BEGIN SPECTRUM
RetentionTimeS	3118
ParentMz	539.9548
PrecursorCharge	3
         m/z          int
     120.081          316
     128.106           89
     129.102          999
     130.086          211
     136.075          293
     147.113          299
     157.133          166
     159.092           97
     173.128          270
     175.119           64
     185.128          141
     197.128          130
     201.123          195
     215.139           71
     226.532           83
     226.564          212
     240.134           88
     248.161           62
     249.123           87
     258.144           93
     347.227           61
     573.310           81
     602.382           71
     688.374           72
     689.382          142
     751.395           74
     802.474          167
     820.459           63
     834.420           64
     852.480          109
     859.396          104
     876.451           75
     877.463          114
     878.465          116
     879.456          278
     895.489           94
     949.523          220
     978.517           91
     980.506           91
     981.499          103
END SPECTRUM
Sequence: [Gln->pyro-Glu]-QLGERYEKLEIEK
Confidence in the match: 60%
Other candidates: other (40%)
Fragment matches:
m/z 129.102: y1-H2O
m/z 130.086: y1-NH3
m/z 136.075: Y immonium
m/z 147.113: y1
m/z 197.128: a2
m/z 258.144: y2-H2O
m/z 688.374: y11-H2O++
m/z 859.396: b7

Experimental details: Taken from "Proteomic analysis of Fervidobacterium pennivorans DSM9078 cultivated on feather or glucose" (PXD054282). The biological material was derived from Fervidobacterium pennivorans DSM 9078. Sample details: strain: DSM 9078; genome: CP003260. Cleaved with trypsin. Note that the instrument was Orbitrap Exploris 480.